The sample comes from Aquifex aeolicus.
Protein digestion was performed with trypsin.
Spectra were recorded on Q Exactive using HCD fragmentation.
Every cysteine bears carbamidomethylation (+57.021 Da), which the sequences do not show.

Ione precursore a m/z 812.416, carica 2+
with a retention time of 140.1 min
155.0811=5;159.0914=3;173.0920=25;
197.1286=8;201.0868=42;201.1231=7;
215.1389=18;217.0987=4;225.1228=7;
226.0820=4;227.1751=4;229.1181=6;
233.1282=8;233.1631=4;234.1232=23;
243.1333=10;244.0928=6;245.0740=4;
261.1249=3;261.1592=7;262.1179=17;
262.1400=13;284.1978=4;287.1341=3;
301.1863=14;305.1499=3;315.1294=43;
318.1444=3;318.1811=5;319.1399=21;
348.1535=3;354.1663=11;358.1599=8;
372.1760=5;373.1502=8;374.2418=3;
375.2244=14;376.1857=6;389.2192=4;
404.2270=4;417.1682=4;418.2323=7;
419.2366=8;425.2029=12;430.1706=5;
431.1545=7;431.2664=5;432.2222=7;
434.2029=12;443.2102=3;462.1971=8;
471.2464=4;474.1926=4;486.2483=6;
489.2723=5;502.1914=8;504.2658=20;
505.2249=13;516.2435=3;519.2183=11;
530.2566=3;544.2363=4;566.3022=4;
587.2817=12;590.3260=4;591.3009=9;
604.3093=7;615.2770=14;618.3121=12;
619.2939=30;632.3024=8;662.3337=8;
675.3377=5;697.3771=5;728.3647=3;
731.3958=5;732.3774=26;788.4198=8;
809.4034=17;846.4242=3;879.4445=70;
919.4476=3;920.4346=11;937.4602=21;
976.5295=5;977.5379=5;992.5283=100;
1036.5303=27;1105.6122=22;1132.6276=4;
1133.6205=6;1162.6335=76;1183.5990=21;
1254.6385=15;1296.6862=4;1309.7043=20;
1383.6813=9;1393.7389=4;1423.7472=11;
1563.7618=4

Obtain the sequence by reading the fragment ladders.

Precursor m/z = 812.416, charge = 2+, neutral mass = 1622.817 Da.

y series, reading in from the C-terminus, initial value water plus a proton (19.018):
y2 262.1400: +243.1222 = a gap that fits D + K, or R + S (order open)
y3 375.2244: +113.0844 = L/I
y4 504.2658: +129.0414 = E
y5 619.2939: +115.0281 = D
y6 732.3774: +113.0835 = L/I
y7 879.4445: +147.0671 = F
y8 992.5283: +113.0838 = L/I
y9 1105.6122: +113.0839 = L/I
y10 1162.6335: +57.0213 = G
y11 1309.7043: +147.0708 = F
y12 1423.7472: +114.0429 = N
Going from the last y ion to the whole peptide (MH+): 200.08 = a gap that fits A + E (order open)

From the N-terminus, the b series, with one proton (1.007) as its origin:
b2 201.0868: +200.0795 = a gap that fits A + E (order open)
b3 315.1294: +114.0426 = N
b4 462.1971: +147.0677 = F
b5 519.2183: +57.0212 = G
b6 632.3024: +113.0841 = L/I

Putting the steps together: <gap 200.0795>NFGLLFLDEL<gap 243.1222>. This is not a full sequence. Any L could be I.

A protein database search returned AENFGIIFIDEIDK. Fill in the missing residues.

AE accounts for the 200.0795 gap (calc. 200.080).
DK accounts for the 243.1222 gap (calc. 243.122).
The peptide's calculated mass is 1622.819 Da.

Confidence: secure
Peak identities: 173.0920 [a(2)], 201.0868 [b(2)], 201.1231 [int. ID-CO], 215.1389 [int. EI-CO], 225.1228 [int. EI-H2O], 226.0820 [int. EN-H2O], 227.1751 [int. II], 229.1181 [int. ID], 233.1631 [int. IF-CO], 234.1232 [int. NF-CO], 243.1333 [int. EI], 244.0928 [int. EN], 261.1592 [int. IF], 262.1179 [int. NF], 262.1400 [y(2)], 284.1978 [int. GII], 287.1341 [a(3)], 315.1294 [b(3)], 318.1811 [int. FGI], 319.1399 [int. NFG], 358.1599 [int. IDE], 374.2418 [int. IIF], 375.2244 [y(3)], 376.1857 [int. FID], 431.2664 [int. FGII], 432.2222 [int. NFGI], 434.2029 [a(4)], 462.1971 [b(4)], 471.2464 [int. IDEI], 489.2723 [int. IFID], 502.1914 [b(5)-NH3], 504.2658 [y(4)], 505.2249 [int. FIDE], 519.2183 [b(5)], 604.3093 [a(6)], 615.2770 [b(6)-NH3], 619.2939 [y(5)], 632.3024 [b(6)], 728.3647 [b(7)-NH3], 732.3774 [y(6)], 879.4445 [y(7)], 992.5283 [y(8)], 1105.6122 [y(9)], 1162.6335 [y(10)], 1309.7043 [y(11)], 1423.7472 [y(12)]